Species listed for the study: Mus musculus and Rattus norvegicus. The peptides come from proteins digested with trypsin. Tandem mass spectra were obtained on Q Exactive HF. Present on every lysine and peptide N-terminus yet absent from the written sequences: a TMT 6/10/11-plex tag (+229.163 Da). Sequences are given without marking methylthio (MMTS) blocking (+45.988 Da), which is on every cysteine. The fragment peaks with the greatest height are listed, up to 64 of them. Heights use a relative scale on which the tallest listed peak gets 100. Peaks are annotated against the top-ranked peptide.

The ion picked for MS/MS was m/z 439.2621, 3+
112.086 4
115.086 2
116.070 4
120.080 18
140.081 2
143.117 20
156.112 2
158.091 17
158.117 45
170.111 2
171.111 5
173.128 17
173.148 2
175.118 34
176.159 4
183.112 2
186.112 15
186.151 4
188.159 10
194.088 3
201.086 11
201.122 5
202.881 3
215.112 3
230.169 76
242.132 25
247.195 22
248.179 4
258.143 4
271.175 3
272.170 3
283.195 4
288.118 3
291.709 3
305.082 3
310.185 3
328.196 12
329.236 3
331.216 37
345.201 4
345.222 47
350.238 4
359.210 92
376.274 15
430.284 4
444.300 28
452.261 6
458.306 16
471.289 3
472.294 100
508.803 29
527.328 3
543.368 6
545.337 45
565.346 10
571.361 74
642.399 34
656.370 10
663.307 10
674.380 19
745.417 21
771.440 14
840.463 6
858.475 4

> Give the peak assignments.
112.086 imm R-NH3, 143.117 internal-VA-CO, 158.091 y(1)-NH3, 171.111 internal-VA, 173.128 internal-SL-CO, 175.118 y(1), 183.112 internal-SL-H2O, 201.086 internal-AE, 201.122 internal-SL, 230.169 intact tag, 258.143 internal-SLG, 271.175 y(2)-NH3, 288.118 internal-AES, 328.196 y(3)-NH3, 331.216 a(1), 345.222 y(3), 359.210 b(1), 444.300 a(2), 458.306 y(4), 472.294 b(2), 527.328 y(5)-H2O, 543.368 a(3), 545.337 y(5), 571.361 b(3), 642.399 b(4), 656.370 y(6)-H2O, 674.380 y(6), 745.417 y(7), 771.440 b(5), 840.463 b(6)-H2O, 858.475 b(6)

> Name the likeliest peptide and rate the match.
ELVAESLGIR, probability 0.99

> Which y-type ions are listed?
y1, y3, y4, y5, y6 and y7.

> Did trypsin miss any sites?
It has none.

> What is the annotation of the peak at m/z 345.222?
The ion at m/z 345.222 is y(3), corresponding to the last 3 residues (GIR), charge 1+.